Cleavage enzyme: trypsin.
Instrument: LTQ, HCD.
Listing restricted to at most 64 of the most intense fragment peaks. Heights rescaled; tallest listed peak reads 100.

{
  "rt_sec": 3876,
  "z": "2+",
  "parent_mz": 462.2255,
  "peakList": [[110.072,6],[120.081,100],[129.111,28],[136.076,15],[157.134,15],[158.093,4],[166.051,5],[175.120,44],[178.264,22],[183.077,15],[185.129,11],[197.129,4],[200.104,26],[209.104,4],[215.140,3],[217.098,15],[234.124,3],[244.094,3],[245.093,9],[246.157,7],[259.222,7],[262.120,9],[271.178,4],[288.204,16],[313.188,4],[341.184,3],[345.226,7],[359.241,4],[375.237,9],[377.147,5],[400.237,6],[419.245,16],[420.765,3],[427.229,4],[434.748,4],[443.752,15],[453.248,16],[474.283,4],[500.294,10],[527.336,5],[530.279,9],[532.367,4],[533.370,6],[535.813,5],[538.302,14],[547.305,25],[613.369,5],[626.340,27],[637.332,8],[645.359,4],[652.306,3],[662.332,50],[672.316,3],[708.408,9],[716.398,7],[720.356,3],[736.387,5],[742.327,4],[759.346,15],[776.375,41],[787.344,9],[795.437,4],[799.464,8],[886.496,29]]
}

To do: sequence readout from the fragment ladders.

The precursor has m/z 462.2255 and charge 2+, which gives a neutral mass of 922.436 Da.

Reading from the C-terminal end, the y series starts at water plus a proton (19.018):
y1 175.120: +156.102 = R
y2 288.204: +113.084 = L/I
y3 419.245: +131.041 = M
y4 547.305: +128.060 = Q
y5 662.332: +115.027 = D
y6 776.375: +114.043 = N
Last y -> MH+ (whole peptide): 147.07 = F

For the b series, read from the N-terminus and start from a proton (1.007):
b2 262.120: +261.113 = possibly F + N (order not shown)
b3 377.147: +115.027 = D

Sequence matched: FNDQMLR (theoretical mass 922.433 Da). The mass differences alone cannot distinguish L from I.

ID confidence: high
Ion assignments: 120.081 = F immonium, 662.332 = y5, 175.120 = y1, 776.375 = y6, 547.305 = y4, 419.245 = y3, 288.204 = y2, 759.346 = y6-NH3, 245.093 = b2-NH3, 262.120 = b2, 530.279 = y4-NH3, 377.147 = b3, 158.093 = y1-NH3, 271.178 = y2-NH3, 244.094 = int(DQ), 234.124 = a2